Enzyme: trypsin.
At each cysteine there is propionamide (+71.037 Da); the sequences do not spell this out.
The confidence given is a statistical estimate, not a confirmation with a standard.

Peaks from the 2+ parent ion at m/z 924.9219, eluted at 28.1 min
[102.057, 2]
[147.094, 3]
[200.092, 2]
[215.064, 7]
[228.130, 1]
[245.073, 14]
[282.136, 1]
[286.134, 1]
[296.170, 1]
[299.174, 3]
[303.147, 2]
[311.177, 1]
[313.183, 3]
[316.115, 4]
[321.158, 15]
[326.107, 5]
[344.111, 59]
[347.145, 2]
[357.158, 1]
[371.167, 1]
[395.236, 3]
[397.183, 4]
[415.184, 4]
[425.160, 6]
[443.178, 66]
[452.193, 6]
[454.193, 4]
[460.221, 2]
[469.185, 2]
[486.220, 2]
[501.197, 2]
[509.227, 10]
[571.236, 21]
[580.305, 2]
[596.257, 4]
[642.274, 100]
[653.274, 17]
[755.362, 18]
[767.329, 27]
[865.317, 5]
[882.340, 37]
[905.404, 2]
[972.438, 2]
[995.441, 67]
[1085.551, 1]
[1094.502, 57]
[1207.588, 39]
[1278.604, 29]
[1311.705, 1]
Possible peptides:
1. (ac)-GDEVQALVIDNGSGMCK 99%
Calculated monoisotopic mass: 1847.8393 Da
Bonds covered: 14 of 16
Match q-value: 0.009
Observed mass: 1847.829 Da
Explained peaks: {"imm E": 102.06, "b(2)": 215.06, "internal VQ": 228.13, "internal DE": 245.07, "internal VQA": 299.17, "y(2)-H2O": 303.15, "internal QAL": 313.18, "a(3)": 316.12, "y(2)": 321.16, "b(3)-H2O": 326.11, "b(3)": 344.11, "a(4)": 415.18, "b(4)-H2O": 425.16, "b(4)": 443.18, "y(3)": 452.19, "y(4)": 509.23, "b(5)": 571.24, "y(5)": 596.26, "b(6)": 642.27, "y(6)": 653.27, "b(7)": 755.36, "y(7)": 767.33, "y(8)-NH3": 865.32, "y(8)": 882.34, "y(9)": 995.44, "y(10)": 1094.50, "y(11)": 1207.59, "y(12)": 1278.60}